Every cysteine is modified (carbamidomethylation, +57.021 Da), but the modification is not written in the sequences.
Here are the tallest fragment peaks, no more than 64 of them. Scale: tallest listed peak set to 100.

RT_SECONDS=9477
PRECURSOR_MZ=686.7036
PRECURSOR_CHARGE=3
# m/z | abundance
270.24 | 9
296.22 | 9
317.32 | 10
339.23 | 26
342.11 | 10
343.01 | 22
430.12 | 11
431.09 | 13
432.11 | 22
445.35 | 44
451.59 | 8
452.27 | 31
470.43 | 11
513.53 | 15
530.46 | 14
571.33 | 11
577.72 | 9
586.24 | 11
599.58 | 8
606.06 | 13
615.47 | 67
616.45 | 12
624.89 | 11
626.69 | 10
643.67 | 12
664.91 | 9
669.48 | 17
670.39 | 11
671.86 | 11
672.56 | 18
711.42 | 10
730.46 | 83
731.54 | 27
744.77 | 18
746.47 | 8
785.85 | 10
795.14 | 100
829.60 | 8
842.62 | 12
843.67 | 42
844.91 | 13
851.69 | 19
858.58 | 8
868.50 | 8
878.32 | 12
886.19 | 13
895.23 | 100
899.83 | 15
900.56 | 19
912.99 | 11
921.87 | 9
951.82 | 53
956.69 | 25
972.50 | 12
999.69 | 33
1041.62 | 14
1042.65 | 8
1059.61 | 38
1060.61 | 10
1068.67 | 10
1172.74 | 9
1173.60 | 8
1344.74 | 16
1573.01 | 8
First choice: [+43.0058]-LISITEEAVSELDGIQVAK
Confidence: likely
Ions assigned: 270.24 = b2, 317.32 = y3, 339.23 = b3-H2O, 445.35 = y4, 452.27 = b4-H2O, 470.43 = b4, 530.46 = y10++, 571.33 = b5, 599.58 = b11-H2O++, 615.47 = y6, 616.45 = y6 iso1, 664.91 = b12++, 730.46 = y7, 731.54 = y7 iso1, 744.77 = y14++, 795.14 = y15++, 829.60 = b7, 842.62 = y16-H2O++, 843.67 = y8, 851.69 = y16++, 886.19 = y17-H2O++, 895.23 = y17++, 900.56 = b8, 951.82 = y18++, 956.69 = b18++, 972.50 = y9, 999.69 = b9, 1041.62 = y10-H2O, 1059.61 = y10, 1060.61 = y10 iso1, 1068.67 = b10-H2O

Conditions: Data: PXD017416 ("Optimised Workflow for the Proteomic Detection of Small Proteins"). The sample material stems from Bacillus subtilis subsp. subtilis str. 168. The digestion used trypsin. Fragmentation was done with CID. MS2 resolution: low (0.5 m/z tolerance).